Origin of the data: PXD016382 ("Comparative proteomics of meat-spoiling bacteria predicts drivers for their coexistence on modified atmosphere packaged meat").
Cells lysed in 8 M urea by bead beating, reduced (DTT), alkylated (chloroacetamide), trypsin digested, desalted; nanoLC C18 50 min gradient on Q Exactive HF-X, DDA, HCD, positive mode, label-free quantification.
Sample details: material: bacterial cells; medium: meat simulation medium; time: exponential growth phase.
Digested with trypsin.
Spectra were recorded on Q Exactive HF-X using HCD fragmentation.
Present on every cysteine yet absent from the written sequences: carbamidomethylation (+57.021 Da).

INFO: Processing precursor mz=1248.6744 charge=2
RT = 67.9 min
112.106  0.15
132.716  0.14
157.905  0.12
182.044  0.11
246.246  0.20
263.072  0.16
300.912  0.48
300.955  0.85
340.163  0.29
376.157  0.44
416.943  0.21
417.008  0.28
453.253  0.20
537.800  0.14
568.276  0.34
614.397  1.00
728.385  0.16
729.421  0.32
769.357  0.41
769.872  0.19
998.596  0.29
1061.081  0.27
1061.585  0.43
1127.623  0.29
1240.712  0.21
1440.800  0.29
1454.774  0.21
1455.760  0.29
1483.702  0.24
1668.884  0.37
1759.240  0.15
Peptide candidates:
  M[Oxidation]DLPNQLDLAELEGLVDPASIVK (0.90)
Molecular formula: C109H182N26O38S; Calculated monoisotopic mass: 2495.2829 Da; Share of listed intensity explained: 51%; Precursor neutral mass: 2495.334 Da
Peak identities: b2 (263.072), PNQ internal (340.163), b3 (376.157), PNQLD internal (568.276), y6 (614.397), y7 (729.421), y10 (998.596), y20++ (1061.081), y20++ 13C (1061.585), y11 (1127.623), y12 (1240.712), y14 (1440.800), y16 (1668.884)